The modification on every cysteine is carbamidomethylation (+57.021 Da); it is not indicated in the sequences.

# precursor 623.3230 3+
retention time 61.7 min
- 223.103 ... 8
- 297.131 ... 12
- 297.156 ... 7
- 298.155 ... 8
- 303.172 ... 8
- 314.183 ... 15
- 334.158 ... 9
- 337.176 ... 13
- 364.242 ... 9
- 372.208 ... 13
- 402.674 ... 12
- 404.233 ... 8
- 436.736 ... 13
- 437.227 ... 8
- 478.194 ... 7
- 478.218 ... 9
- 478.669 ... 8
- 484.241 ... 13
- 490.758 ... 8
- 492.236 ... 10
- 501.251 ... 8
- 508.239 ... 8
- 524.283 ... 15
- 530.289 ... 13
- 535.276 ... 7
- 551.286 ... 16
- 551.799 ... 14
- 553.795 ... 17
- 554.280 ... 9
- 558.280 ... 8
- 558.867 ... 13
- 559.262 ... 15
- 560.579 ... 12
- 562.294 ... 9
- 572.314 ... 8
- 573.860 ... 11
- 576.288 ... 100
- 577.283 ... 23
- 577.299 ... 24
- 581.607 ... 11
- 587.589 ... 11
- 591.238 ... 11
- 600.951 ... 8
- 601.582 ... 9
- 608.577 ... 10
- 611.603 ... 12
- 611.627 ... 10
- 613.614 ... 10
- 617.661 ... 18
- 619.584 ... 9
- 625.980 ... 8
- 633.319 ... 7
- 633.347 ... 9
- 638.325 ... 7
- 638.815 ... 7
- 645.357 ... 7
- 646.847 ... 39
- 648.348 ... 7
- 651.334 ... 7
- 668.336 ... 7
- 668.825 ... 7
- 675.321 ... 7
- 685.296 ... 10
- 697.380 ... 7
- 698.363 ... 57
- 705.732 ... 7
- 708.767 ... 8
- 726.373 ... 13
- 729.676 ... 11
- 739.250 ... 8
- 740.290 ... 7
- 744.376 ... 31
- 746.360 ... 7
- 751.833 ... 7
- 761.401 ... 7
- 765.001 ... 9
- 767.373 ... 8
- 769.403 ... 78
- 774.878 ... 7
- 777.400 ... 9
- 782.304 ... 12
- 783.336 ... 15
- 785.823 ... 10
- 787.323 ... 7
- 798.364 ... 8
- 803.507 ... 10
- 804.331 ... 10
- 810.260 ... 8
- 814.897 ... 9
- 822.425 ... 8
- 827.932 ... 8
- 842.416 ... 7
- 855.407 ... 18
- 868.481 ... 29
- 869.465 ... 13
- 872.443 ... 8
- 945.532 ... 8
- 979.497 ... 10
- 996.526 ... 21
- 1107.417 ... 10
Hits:
#1 QHGGPVPAQQVAFFWAK | 99%
Elemental formula: C89H126N24O21; Calculated mass: 1866.9529 Da; Matched intensity: 42%; Backbone bonds with an ion: 8 of 16; Neutral mass: 1866.947 Da; Order not fixed by the main ion series: Q1-V6, W15-K17
Ions assigned:
ion	m/z
y(3)	404.233
y(5)	698.363
y(6)	769.403
y(7)	868.481
y(8)	996.526
y(11)++	646.847
b(6)	576.288
b(7)++	337.176
b(8)	744.376
b(9)	872.443
y(8)-NH3	979.497
y(9)-NH3++	554.280
y(11)-NH3++	638.325
b(6)-H2O	558.280
b(6)-NH3	559.262
b(8)-H2O	726.373
b(9)-NH3	855.407
b(10)-NH3++	492.236
b(12)-NH3++	577.299
parent-NH3+++	617.661
int. PAQ	297.156
int. FW	334.158
int. PAQQV	524.283

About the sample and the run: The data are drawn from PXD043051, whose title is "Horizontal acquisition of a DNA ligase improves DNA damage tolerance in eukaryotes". Source organism: Adineta vaga. Conditions of this sample: material: whole animal soluble protein extract. The sample was digested using trypsin. Instrument of acquisition: timsTOF Pro.